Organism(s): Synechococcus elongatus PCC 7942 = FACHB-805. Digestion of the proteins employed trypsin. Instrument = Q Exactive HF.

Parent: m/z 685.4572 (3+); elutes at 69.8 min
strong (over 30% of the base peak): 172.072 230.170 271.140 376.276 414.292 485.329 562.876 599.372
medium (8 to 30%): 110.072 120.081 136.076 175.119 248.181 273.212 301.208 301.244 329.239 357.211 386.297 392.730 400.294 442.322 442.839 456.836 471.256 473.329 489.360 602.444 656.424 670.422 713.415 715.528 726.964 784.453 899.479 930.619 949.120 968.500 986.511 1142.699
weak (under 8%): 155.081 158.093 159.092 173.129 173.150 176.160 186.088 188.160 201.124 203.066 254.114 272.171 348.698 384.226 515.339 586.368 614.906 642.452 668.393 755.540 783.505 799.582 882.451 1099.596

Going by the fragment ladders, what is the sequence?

The precursor appears at m/z 685.4572 with charge 3+; its neutral mass is 2053.350 Da.

In the y series, reading runs from the C-terminus and begins at water plus a proton (19.018):
y1 376.276: +357.258 = K(+229.16)
y2 489.360: +113.084 = L/I
y3 602.444: +113.084 = L/I
y4 715.528: +113.084 = L/I
y6 930.619: +215.091 = maybe N + T, or Q + S; order not shown
y8 1142.699: +212.080 = maybe D + P; order not shown
Mass difference, last y ion to MH+: 911.66 = a stretch of undetermined residues

b series from the N-terminal end, starting value H+ (1.007):
b1 329.239: +328.232 = V with the terminal +229.16
b2 442.322: +113.083 = L/I
b3 799.582: +357.260 = K(+229.16)

Joining the ladders at b 799.582 and y 1142.699: 113.08 = L/I

The steps fix (+229.16)-VLK(+229.16)L[212.080 Da][215.091 Da]LLLK(+229.16), where a mass stands for residues that they leave open. Any L could be I.

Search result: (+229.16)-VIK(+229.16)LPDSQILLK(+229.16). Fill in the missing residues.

PD weighs 212.080, for the gap of 212.080.
SQ weighs 215.091, for the gap of 215.091.
Peptide mass: 2053.348 Da (calculated).

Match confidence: high, 99%
Identified fragments:
intact tag: 230.170
a1: 301.244
b1: 329.239
y1: 376.276
b3^2: 400.294
b2: 442.322
b4^2: 456.836
y2: 489.360
b6^2: 562.876
y3: 602.444
b8^2: 670.422
y4: 715.528
b9^2: 726.964
b10^2: 783.505
b3: 799.582
y6: 930.619
y8: 1142.699